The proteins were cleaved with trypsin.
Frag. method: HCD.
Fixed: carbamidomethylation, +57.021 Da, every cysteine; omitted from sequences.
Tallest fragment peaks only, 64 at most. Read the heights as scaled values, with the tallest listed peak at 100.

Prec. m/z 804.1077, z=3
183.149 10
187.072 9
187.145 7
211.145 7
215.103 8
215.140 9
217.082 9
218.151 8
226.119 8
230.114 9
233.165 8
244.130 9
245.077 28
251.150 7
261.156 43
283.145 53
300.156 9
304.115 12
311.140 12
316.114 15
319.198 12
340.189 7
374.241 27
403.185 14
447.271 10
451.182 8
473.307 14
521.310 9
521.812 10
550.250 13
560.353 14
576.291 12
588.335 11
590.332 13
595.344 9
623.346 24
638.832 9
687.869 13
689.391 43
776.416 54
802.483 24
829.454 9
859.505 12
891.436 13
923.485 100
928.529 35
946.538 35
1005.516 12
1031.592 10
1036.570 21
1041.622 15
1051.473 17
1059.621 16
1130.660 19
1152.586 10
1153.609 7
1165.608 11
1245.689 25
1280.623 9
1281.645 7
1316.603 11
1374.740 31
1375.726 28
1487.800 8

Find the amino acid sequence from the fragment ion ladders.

Neutral precursor mass: 2409.301 Da, from m/z 804.1077 at charge 3+.

y series (read from the C-terminus; start 19.018, water plus a proton):
y2 261.156: +242.138 = a gap that could be E + L/I, or K + N
y3 374.241: +113.085 = L/I
y4 473.307: +99.066 = V
y5 588.335: +115.028 = D
y7 776.416: +188.081 = a gap that could be G + M, or S + T
y8 923.485: +147.069 = F
y9 1036.570: +113.085 = L/I
y10 1165.608: +129.038 = E
How far from the last y ion to MH+? 1244.70 = a gap (residues unknown)

b ions, from the N-terminus, starting at a proton (1.007):
b 447.271: +446.264 = a gap (residues unknown)
b 560.353: +113.082 = L/I
b 689.391: +129.038 = E
b 802.483: +113.092 = L/I
b 859.505: +57.022 = G
b 946.538: +87.033 = S
b 1059.621: +113.083 = L/I
b 1130.660: +71.039 = A
b 1245.689: +115.029 = D
b 1374.740: +129.051 = E

So far the sequence reads [446.264 Da]LELGSLADELF[188.081 Da]DVL[242.138 Da], with masses in place of the unread parts. Read L as L or I.

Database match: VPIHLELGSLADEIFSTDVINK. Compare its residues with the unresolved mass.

VPIH weighs 446.264, for the gap of 446.264.
ST weighs 188.080, for the gap of 188.081.
NK weighs 242.138, for the gap of 242.138.
Total: 2409.279 Da calculated, 2409.301 Da from the precursor.

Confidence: 0.90
Peak annotations: 261.156 y2; 374.241 y3; 473.307 y4; 588.335 y5; 776.416 y7; 923.485 y8; 1036.570 y9; 1165.608 y10; 447.271 b4; 560.353 b5; 689.391 b6; 802.483 b7; 859.505 b8; 946.538 b9; 1059.621 b10; 1130.660 b11; 1245.689 b12; 623.346 b12++; 1374.740 b13; 687.869 b13++; 1487.800 b14; 244.130 y2-NH3; 928.529 b9-H2O; 1041.622 b10-H2O; 521.310 b10-H2O++; 183.149 PI-CO internal; 187.072 AD internal; 211.145 PI internal; 215.103 DV internal; 217.082 TD internal; 245.077 DE internal; 251.150 IH internal; 300.156 ELG internal; 304.115 STD internal; 316.114 ADE internal; 403.185 STDV internal; 451.182 FSTD internal; 590.332 PIHLE internal; 521.812 b10-H2O++ isotope